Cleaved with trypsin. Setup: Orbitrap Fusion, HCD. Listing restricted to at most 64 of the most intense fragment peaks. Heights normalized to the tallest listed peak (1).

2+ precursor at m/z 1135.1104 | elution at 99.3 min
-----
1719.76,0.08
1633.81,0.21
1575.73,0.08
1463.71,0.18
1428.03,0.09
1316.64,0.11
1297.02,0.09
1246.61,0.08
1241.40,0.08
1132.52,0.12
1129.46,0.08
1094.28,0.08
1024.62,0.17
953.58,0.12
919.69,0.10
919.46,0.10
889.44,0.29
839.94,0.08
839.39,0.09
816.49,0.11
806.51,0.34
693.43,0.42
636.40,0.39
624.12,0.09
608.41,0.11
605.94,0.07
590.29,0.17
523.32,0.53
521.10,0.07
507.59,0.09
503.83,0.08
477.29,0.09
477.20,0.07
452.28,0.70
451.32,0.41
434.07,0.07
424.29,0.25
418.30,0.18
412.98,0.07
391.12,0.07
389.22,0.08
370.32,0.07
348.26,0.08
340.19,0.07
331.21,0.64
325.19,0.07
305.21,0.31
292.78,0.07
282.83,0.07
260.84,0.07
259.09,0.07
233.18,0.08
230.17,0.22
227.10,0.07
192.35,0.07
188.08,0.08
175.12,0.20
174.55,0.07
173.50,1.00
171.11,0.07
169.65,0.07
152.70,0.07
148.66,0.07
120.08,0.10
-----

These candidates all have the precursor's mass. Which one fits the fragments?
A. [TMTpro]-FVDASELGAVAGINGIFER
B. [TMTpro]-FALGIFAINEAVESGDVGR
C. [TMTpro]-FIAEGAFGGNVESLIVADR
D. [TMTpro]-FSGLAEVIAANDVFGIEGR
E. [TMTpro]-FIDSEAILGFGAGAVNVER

The answer is B. Per candidate, the matched b and y ions number 2 for A, 15 for B, 4 for C, 2 for D and 2 for E.

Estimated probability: 0.99
Peak assignments:
* 175.12 = y1
* 331.21 = y3
* 590.29 = y6
* 889.44 = y9
* 1132.52 = y11
* 1316.64 = y13
* 1463.71 = y14
* 1633.81 = y16
* 452.28 = b1
* 523.32 = b2
* 636.40 = b3
* 693.43 = b4
* 806.51 = b5
* 953.58 = b6
* 1024.62 = b7
* 424.29 = a1
* 608.41 = a3
* 171.11 = LG internal
* 389.22 = GIFA internal
* 120.08 = imm(F)
* 305.21 = intact tag